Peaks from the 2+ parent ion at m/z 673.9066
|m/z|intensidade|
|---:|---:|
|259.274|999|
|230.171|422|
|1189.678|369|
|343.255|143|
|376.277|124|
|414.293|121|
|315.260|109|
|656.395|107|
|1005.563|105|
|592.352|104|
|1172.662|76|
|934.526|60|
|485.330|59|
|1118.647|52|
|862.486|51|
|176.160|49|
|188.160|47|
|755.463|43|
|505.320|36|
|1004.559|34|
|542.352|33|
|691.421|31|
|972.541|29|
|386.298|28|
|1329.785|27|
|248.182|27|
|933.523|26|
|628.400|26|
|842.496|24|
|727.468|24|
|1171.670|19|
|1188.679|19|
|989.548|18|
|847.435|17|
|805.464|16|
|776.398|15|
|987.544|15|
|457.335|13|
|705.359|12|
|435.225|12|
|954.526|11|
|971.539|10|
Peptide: (+229.16)-LAAGNVSEK(+229.16) (confident, 99%)
Mods: a TMT 6/10/11-plex tag on the N-terminus and a TMT 6/10/11-plex tag on K9 | Elemental formula: C53[13C]8H105N13[15N]2O18 | Calculated monoisotopic mass: 1345.7971 Da | Precursor mass error: +1.1 ppm | Explained intensity: 44% | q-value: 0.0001 | Protein match: NADH dehydrogenase-like protein YjlD (yjlD, P80861) | Residues: 50-58 | Neutral mass: 1345.799 Da | Order not fixed by the main ion series: none
Peak annotations: y(1) (376.277), y(2) (505.320), y(3) (592.352), y(4) (691.421), y(5) (805.464), y(6) (862.486), y(7) (933.523), y(8) (1004.559), b(1) (343.255), b(2) (414.293), b(3) (485.330), b(4) (542.352), b(5) (656.395), b(6) (755.463), b(7) (842.496), b(8) (971.539), a(1) (315.260), a(2) (386.298), a(3) (457.335), a(5) (628.400), a(6) (727.468), intact tag (230.171)

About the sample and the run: Species sampled: Bacillus subtilis PY79. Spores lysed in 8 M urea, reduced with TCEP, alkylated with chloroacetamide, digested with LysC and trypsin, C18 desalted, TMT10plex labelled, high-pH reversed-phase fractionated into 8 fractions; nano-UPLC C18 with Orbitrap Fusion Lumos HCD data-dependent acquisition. Experimental condition: strain: PY79; material: mature spores; extract: high pH reversed-phase peptide fraction; fraction: 4. The digesting enzyme was trypsin.